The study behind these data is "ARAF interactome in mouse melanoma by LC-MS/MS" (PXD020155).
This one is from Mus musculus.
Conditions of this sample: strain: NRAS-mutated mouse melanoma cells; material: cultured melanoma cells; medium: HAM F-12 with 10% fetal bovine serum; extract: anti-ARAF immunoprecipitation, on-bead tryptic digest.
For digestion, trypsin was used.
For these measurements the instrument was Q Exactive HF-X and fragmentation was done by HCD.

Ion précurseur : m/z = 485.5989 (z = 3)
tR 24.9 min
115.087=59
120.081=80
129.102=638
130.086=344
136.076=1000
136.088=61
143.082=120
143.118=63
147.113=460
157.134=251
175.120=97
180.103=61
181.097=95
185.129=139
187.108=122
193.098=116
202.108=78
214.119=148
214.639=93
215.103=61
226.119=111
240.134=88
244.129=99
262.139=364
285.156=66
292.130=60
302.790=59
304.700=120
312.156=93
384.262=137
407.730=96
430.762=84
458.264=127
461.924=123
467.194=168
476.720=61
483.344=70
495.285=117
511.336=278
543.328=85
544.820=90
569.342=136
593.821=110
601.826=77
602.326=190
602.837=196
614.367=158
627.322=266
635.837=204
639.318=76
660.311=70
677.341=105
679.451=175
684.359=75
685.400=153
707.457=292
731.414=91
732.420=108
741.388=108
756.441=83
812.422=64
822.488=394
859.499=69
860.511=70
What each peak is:
- y1, 175.120
- y3++, 214.639
- y7++, 407.730
- y12++, 635.837
- y13+++, 461.924
- b2, 185.129
- y12-NH3++, 627.322
- a2, 157.134
Best candidate: ALAGGRDLSADRPR
ID confidence: very likely
Modifications: none
Calculated monoisotopic mass: 1453.7750 Da
Precursor mass error: -0.1 ppm
Backbone bonds with an ion: 5 of 13
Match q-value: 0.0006
Organism: Mus musculus
Precursor neutral mass: 1453.775 Da
Order not shown by the fragments: A3-D7, L8-D11, R12-P13